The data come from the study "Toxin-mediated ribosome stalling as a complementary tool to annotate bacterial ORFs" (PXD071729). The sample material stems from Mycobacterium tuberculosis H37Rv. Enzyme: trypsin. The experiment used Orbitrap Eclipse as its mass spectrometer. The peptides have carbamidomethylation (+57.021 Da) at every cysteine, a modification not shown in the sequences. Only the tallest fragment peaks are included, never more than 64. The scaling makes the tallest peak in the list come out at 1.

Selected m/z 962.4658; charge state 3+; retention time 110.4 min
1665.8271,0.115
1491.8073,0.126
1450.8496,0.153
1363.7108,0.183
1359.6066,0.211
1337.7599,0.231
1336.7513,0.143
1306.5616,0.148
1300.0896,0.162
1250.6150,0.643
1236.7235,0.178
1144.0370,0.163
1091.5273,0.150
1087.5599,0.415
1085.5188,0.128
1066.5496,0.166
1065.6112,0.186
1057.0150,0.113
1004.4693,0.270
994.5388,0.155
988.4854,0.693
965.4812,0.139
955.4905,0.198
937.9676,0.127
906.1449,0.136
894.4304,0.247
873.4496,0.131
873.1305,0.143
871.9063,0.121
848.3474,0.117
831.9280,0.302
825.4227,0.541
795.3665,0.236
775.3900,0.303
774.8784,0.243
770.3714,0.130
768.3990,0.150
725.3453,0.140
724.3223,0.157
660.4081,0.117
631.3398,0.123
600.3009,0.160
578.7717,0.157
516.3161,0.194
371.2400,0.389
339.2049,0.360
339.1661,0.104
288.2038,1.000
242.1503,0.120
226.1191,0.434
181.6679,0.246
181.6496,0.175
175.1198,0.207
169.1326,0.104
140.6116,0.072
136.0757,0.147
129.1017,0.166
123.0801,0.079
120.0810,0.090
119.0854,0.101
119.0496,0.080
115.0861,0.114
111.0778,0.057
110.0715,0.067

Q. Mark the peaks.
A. y1 +R at 175.1198, y2 +I at 288.2038, y4 +LD at 516.3161, y5 +D at 631.3398, y6 +H at 768.3990, y7 +G at 825.4227, y8 +Y at 988.4854, y9 +V at 1087.5599, y10 +Y at 1250.6150, y11 +L at 1363.7108, b5 at 600.3009, b9 at 1004.4693, y19-NH3++ at 1091.5273, b2-H2O++ at 120.0810, b12-NH3 at 1306.5616, imm H at 110.0715, imm Y at 136.0757

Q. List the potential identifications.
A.
#1 KQDEVSSMVSTMAQLYVYGHDLDIR, probability 0.99